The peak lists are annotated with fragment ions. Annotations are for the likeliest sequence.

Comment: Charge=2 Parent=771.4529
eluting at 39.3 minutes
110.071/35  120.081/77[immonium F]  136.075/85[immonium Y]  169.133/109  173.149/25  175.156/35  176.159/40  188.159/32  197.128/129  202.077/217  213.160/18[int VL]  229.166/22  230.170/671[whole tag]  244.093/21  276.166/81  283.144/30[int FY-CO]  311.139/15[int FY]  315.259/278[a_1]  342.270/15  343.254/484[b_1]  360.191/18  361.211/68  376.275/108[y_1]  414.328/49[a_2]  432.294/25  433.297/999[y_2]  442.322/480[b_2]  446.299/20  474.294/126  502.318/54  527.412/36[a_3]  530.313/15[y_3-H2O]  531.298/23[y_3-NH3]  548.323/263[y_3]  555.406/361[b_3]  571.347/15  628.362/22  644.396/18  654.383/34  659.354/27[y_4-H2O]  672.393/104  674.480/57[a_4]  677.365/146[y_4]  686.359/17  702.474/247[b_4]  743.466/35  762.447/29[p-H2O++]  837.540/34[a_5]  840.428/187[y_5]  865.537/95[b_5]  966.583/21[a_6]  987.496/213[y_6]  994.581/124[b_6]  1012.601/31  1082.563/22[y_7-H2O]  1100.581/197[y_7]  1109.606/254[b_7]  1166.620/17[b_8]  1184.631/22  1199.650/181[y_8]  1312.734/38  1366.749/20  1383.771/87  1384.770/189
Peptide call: [+229.1629]-IVLFYEN[+0.9840]GK[+229.1629] (confidence 50%); [+229.1629]-IVIFYEN[+0.9840]GK[+229.1629] (confidence 50%)
The I/L forms fit the peaks equally well.
Neutral mass: 1540.891 Da

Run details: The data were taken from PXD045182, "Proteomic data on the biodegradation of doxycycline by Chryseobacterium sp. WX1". The material is from Chryseobacterium sp. P567. The sample: strain: WX1; material: cells; time: 24 h; medium: doxycycline degradation medium. The protease here was trypsin. MS instrument: Orbitrap Exploris 480 | fragmentation: HCD.